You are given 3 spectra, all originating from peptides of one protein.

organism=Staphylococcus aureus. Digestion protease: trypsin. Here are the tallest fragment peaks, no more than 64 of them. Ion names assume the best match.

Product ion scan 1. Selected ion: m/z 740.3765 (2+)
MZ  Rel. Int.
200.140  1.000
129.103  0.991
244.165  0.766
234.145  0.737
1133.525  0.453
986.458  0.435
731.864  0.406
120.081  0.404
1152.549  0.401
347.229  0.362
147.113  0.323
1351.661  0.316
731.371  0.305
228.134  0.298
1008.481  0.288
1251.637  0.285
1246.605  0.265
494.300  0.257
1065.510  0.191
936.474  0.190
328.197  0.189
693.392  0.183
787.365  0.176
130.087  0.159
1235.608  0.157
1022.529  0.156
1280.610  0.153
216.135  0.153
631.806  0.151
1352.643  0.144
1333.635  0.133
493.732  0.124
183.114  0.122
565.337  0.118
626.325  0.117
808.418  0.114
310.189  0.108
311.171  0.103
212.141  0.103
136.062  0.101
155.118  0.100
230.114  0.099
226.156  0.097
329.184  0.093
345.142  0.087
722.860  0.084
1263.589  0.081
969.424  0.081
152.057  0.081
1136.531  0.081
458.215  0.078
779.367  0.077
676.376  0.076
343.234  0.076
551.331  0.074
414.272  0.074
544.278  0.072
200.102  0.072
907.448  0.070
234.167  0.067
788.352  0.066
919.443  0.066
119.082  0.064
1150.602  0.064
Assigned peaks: 120.08 -> imm(F) | 129.10 -> y1-H2O | 130.09 -> y1-NH3 | 147.11 -> y1 | 183.11 -> b2-NH3 | 200.10 -> internal-AQ | 200.14 -> b2 | 216.14 -> y2-H2O | 234.15 -> y2 | 310.19 -> b3-H2O | 311.17 -> b3-NH3 | 328.20 -> b3 | 345.14 -> internal-QSE | 347.23 -> y3 | 458.22 -> b8^2 | 493.73 -> b9^2 | 494.30 -> y4 | 544.28 -> b5 | 565.34 -> y5 | 631.81 -> y11-H2O^2 | 676.38 -> y6-NH3 | 693.39 -> y6 | 731.37 -> precursor-H2O^2 | 731.86 -> precursor-NH3^2 | 787.37 -> b7 | 808.42 -> y7 | 919.44 -> y8-NH3 | 936.47 -> y8 | 969.42 -> b9-NH3 | 986.46 -> b9 | 1065.51 -> y9 | 1133.53 -> b10 | 1152.55 -> y10 | 1246.61 -> b11 | 1263.59 -> y11-NH3 | 1280.61 -> y11 | 1333.64 -> b12 | 1351.66 -> y12
Plausible peptides:
1) KAQSEQDQAFLSK, probability 99%
Probable second peptide in the scan: NITQDQDIHAVPK, 2+, precursor 739.88. Ions: 228.13 -> b2 | 244.17 -> y2 | 329.18 -> b3 | 343.23 -> y3 | 414.27 -> y4 | 551.33 -> y5 | 1022.53 -> y9 | 1136.53 -> b10 | 1235.61 -> b11 | 1251.64 -> y11

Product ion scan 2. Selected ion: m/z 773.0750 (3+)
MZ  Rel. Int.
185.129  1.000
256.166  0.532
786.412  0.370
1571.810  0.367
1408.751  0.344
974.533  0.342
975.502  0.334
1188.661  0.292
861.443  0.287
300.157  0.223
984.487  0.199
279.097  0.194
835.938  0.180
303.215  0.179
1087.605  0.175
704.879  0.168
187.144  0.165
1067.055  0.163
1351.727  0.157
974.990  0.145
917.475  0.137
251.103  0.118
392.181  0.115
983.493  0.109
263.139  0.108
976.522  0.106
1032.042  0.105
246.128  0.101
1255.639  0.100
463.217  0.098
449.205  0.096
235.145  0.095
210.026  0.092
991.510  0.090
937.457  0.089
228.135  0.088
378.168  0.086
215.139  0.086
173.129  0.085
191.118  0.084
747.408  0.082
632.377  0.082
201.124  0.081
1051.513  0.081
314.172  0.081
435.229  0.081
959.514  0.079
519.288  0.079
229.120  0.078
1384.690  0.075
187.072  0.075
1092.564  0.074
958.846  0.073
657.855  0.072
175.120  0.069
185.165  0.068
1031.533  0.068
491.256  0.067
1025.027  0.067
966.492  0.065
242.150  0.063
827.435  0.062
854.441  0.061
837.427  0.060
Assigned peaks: 185.13 -> b2 | 187.14 -> internal-TI-CO | 201.12 -> internal-LD-CO | 215.14 -> internal-TI | 228.14 -> internal-IN | 229.12 -> internal-LD | 235.15 -> internal-YV-CO | 251.10 -> internal-DY-CO | 256.17 -> b3 | 263.14 -> internal-YV | 279.10 -> internal-DY | 300.16 -> internal-ALD | 303.22 -> y2 | 378.17 -> internal-DYV | 392.18 -> internal-LDY | 435.23 -> internal-GYTI | 463.22 -> internal-ALDY | 519.29 -> y4 | 632.38 -> y5 | 704.88 -> y12^2 | 747.41 -> y6 | 786.41 -> y13^2 | 827.44 -> y14-NH3^2 | 835.94 -> y14^2 | 861.44 -> y7 | 917.48 -> y15^2 | 966.49 -> b9 | 974.53 -> y8 | 974.99 -> y16^2 | 1031.53 -> y17^2 | 1032.04 -> y17^2 isotope | 1067.06 -> y18^2 | 1087.61 -> y9 | 1188.66 -> y10 | 1351.73 -> y11 | 1408.75 -> y12 | 1571.81 -> y13
Plausible peptides:
1) ALALDYVYGYTIINDITDRK, probability 99%

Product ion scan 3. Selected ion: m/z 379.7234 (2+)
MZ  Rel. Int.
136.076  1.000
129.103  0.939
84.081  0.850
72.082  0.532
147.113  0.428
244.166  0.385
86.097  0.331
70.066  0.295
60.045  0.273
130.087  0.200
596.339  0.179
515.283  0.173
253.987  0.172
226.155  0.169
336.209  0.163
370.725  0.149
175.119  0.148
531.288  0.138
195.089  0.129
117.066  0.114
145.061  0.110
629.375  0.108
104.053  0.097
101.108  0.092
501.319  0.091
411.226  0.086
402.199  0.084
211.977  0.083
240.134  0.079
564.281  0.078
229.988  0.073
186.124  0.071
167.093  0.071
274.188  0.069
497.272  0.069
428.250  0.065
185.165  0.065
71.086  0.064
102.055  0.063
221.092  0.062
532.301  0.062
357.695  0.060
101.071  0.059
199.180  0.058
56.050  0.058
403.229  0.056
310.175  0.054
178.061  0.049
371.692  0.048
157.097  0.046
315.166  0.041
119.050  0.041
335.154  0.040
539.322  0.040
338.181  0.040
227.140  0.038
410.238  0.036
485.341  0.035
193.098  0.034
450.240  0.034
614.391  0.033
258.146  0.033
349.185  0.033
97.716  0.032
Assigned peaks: 60.05 -> a1 | 70.07 -> imm(P) | 84.08 -> imm(K-NH3) | 86.10 -> imm(L/I) | 101.11 -> imm(K) | 102.06 -> imm(E) | 117.07 -> a2 | 129.10 -> y1-H2O | 130.09 -> y1-NH3 | 145.06 -> b2 | 147.11 -> y1 | 226.16 -> y2-H2O | 227.14 -> y2-NH3 | 244.17 -> y2 | 258.15 -> b5^2 | 315.17 -> internal-GEK | 336.21 -> y6^2 | 402.20 -> b4 | 428.25 -> internal-GEKI | 485.34 -> y4 | 497.27 -> b5-H2O | 515.28 -> b5 | 614.39 -> y5
Plausible peptides:
1) SGEKIPK, probability 99%

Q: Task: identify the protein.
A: Uncharacterized protein SAV0968 (SAV0968, Q99VC2).

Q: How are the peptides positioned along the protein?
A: SGEKIPK (156-162), ALALDYVYGYTIINDITDRK (163-182), KAQSEQDQAFLSK (182-194).

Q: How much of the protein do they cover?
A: covered=39; length=300 residues; coverage=13%